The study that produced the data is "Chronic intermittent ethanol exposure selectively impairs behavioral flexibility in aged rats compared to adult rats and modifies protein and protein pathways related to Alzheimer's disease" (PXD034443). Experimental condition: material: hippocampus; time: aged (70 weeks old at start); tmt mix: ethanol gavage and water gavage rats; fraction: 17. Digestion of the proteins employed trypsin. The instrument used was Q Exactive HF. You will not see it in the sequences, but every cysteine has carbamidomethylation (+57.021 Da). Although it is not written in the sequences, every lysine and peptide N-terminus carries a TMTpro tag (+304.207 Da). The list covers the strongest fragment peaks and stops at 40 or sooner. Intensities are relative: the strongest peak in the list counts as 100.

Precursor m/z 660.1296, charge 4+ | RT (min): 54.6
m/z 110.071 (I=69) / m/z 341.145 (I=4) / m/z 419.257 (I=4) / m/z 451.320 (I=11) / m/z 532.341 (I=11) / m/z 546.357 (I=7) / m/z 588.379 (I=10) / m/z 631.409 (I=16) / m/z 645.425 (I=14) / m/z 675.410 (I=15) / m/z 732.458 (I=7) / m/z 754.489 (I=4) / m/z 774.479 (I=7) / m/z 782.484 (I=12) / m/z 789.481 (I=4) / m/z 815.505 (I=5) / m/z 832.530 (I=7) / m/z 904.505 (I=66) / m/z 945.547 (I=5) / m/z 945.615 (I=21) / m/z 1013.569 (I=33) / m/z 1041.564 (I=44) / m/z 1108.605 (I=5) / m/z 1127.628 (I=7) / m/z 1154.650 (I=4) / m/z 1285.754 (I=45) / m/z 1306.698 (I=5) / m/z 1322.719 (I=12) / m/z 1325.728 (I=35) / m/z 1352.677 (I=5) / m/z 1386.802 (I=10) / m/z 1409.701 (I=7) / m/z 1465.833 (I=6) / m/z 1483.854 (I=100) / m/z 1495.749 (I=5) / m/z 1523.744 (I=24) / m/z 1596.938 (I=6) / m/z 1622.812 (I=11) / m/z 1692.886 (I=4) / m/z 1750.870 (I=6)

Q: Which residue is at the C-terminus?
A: Lysine, symbol K.

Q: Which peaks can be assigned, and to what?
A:
  451.320 y_1 +K
  832.530 y_4 +PQR
  945.615 y_5 +L
  1285.754 y_8 +PQD
  1386.802 y_9 +T
  1483.854 y_10 +P
  1596.938 y_11 +I
  419.257 b_1 +N
  532.341 b_2 +L
  631.409 b_3 +V
  732.458 b_4 +T
  789.481 b_5 +G
  904.505 b_6 +D
  1041.564 b_7 +H
  1154.650 b_8 +I
  1692.886 b_13
  815.505 y_4-NH3
  1465.833 y_10-H2O
  1013.569 a_7
  341.145 int PQD
  110.071 immonium H

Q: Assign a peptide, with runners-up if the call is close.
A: NLVTGDHIPTPQDLPQRK
How sure: firm

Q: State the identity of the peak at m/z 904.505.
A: Peak m/z 904.505 -> b_6: the first 6 residues (NLVTGD), charge 1+.

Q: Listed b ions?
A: b1, b2, b3, b4, b5, b6, b7, b8 and b13.

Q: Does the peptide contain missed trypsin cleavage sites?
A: 1, on the C-terminal side of R17.

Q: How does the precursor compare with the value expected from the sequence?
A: The theoretical value, m/z 660.1297, yields a relative error of -0.1 ppm.